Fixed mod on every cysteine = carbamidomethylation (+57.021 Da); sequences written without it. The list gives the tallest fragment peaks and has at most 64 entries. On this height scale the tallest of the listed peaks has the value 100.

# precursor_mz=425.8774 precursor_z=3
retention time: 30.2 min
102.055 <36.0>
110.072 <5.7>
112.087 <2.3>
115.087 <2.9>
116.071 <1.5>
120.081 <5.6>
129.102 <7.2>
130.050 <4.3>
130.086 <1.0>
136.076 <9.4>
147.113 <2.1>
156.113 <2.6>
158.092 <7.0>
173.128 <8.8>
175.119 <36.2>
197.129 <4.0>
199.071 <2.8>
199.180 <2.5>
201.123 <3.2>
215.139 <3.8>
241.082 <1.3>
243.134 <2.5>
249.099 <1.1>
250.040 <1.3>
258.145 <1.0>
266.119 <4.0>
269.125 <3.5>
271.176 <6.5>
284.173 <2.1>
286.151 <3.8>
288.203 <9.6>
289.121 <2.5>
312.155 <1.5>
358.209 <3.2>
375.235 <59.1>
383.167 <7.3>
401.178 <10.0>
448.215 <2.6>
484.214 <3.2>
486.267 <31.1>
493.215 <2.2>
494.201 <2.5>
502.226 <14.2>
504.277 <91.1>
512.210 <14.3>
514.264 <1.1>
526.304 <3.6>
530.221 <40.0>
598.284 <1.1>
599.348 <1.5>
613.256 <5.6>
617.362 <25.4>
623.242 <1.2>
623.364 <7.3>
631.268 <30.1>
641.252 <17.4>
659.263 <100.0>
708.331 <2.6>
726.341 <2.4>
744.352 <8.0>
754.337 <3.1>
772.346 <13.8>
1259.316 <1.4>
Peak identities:
y1 +R	175.119
y2 +L	288.203
y3 +S	375.235
y4 +E	504.277
y5 +L	617.362
b2 +ER	286.151
b3 +D	401.178
b4 +E	530.221
b5 +E	659.263
b6 +L	772.346
y1-17	158.092
y2-17	271.176
y3-17	358.209
y4-18	486.267
y5-18	599.348
b2-17	269.125
b3-18	383.167
b4-18	512.210
b5-18	641.252
b6-18	754.337
a1	102.055
a4	502.226
a5	631.268
a6	744.352
SL-28 internal	173.128
SL internal	201.123
EL-28 internal	215.139
EL internal	243.134
imm. R-17	112.087
Best candidate: ERDEELESLR
Match probability: 99%
Modified residues: none; Bond coverage: 8 of 9; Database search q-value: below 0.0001; Precursor neutral mass: 1274.610 Da; Residues the ladder does not order: E1-R2

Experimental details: Sample source (organism): Schistosoma mansoni. Recorded for this sample: material: esophageal fragment; time: adult, 45 days after mouse infection. The protease here was trypsin.